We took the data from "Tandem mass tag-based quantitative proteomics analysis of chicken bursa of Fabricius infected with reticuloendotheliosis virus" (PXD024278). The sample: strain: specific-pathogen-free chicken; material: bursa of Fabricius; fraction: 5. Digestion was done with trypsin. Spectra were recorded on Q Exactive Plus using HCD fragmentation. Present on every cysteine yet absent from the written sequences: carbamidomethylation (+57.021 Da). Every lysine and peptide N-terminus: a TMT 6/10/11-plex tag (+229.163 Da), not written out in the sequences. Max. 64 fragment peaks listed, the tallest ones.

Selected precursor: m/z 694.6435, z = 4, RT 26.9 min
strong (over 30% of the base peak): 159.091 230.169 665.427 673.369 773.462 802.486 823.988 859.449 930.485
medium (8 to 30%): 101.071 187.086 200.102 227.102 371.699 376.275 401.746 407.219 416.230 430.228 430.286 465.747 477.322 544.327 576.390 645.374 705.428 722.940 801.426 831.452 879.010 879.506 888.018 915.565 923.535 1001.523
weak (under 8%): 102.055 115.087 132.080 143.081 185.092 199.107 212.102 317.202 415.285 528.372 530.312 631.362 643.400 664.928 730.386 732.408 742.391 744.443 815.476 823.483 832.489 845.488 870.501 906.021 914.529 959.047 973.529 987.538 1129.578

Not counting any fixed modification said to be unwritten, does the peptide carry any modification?
No modifications to list.

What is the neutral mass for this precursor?
Taking the proton mass 1.00728 off the m/z and then multiplying by 4 gives 2774.545 Da.

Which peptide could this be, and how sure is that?
SINEWAAQTTDGKLPEVTK (0.99)

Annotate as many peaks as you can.
376.275: y1 | 477.322: y2 | 576.390: y3 | 705.428: y4 | 802.486: y5 | 401.746: y5^2 | 915.565: y6 | 665.427: y8^2 | 722.940: y9^2 | 773.462: y10^2 | 823.988: y11^2 | 888.018: y12^2 | 923.535: y13^2 | 959.047: y14^2 | 317.202: b1 | 430.286: b2 | 544.327: b3 | 673.369: b4 | 859.449: b5 | 930.485: b6 | 1001.523: b7 | 1129.578: b8 | 987.538: b14^2 | 815.476: y11-17^2 | 879.010: y12-18^2 | 879.506: y12-17^2 | 914.529: y13-18^2 | 645.374: a4 | 831.452: a5 | 973.529: a7 | 115.087: int(AA-28) | 143.081: int(AA) | 199.107: int(PE-28) | 200.102: int(AQ) | 227.102: int(PE) | 415.285: int(GK) | 528.372: int(GKL) | 530.312: int(DGK) | 631.362: int(TDGK) | 643.400: int(DGKL) | 101.071: imm(Q) | 102.055: imm(E) | 159.091: imm(W) | 230.169: whole tag

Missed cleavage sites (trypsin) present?
1 missed, following K13.